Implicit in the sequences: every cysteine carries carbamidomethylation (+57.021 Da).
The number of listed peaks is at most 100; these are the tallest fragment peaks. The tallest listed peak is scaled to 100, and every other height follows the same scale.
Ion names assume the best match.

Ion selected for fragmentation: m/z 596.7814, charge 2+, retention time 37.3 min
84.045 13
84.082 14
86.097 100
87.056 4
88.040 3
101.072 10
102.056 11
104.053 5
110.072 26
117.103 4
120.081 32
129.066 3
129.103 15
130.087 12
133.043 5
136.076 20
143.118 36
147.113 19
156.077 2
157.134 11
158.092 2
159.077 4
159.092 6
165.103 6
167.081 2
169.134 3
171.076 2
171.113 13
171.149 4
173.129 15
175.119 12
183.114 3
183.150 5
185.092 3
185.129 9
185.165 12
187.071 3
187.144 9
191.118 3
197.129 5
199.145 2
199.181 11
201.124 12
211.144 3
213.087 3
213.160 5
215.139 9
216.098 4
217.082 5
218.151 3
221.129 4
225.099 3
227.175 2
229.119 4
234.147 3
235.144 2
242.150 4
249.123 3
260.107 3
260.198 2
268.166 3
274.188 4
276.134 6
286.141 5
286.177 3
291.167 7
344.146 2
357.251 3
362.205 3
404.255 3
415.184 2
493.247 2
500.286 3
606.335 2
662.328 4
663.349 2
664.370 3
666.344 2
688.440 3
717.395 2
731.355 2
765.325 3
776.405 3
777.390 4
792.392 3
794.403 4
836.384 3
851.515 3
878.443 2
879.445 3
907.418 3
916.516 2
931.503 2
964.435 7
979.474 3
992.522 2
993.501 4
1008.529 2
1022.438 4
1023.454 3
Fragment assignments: 147.113 is y1 +K | 291.167 is y3 +SG | 362.205 is y4 +A | 493.247 is y5 +M | 606.335 is y6 +L | 836.384 is y8 +DD | 907.418 is y9 +A | 1022.438 is y10 +D | 171.113 is b2 +GI | 286.141 is b3 +D | 129.103 is y1-H2O | 130.087 is y1-NH3 | 143.118 is a2 | 216.098 is ASG internal | 344.146 is DDL internal | 415.184 is IDAD internal | 84.082 is imm(K-NH3) | 86.097 is imm(L/I) | 88.040 is imm(D) | 104.053 is imm(M)
Proposed peptide: GIDADDLMASGK - firm, 99%
Monoisotopic mass: 1191.5442 Da | Share of listed intensity explained: 37% | Backbone bonds with an ion: 8 of 11 | Measured neutral mass: 1191.548 Da
Another precursor seems to contribute: LLGDEYPEVR, 2+, precursor 595.81. Ions: 175.119 is y1 | 227.175 is b2 | 274.188 is y2 | 500.286 is y4 | 663.349 is y5 | 792.392 is y6 | 964.435 is y8

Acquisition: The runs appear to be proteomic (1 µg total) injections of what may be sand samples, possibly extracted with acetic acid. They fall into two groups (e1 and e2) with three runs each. Proteolysis was carried out with trypsin. The peptide ions were fragmented by HCD.